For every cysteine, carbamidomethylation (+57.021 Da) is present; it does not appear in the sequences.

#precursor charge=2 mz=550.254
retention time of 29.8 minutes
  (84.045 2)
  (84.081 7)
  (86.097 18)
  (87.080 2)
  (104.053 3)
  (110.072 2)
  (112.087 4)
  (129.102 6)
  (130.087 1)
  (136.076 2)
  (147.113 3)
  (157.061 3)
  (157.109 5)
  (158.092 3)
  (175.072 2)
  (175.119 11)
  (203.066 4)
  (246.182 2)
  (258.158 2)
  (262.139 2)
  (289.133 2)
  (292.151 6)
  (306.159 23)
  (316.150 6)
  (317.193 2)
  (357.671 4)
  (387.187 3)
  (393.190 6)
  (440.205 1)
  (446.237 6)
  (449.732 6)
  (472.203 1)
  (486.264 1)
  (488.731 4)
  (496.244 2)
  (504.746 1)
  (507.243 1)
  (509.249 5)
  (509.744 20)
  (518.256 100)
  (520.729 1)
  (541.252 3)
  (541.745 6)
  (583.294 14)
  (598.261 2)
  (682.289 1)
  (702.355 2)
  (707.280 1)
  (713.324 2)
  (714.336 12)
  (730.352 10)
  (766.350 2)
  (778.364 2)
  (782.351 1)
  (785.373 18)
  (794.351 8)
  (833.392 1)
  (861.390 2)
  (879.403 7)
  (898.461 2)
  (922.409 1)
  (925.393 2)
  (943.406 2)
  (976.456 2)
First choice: RPM[Oxidation]TYEMR, 99%
Modified residues: oxidation on M3 | Calculated mass: 1098.4950 Da | Bonds covered: 4 of 7
Ion assignments: 175.119 y1 +R, 306.159 y2 +M, 598.261 y4 +YE, 943.406 y7 +PM[Oxidation]T, 472.203 y7²⁺, 794.351 b6, 925.393 b7 +M, 157.109 y1-H2O, 158.092 y1-NH3, 289.133 y2-NH3, 682.289 y5-NH3, 782.351 y6-CH4SO, 879.403 y7-CH4SO, 440.205 y7-CH4SO²⁺, 730.352 b6-CH4SO, 861.390 b7-CH4SO, 766.350 a6, 518.256 p-CH4SO²⁺, 541.252 p-H2O²⁺, 541.745 p-NH3²⁺, 84.045 immonium E-H2O, 104.053 immonium M, 112.087 immonium R-NH3, 136.076 immonium Y

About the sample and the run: The specimen is from Segatella baroniae B14. The protein sample was treated with trypsin for digestion. The instrument was Q Exactive HF, and the fragmentation method was HCD.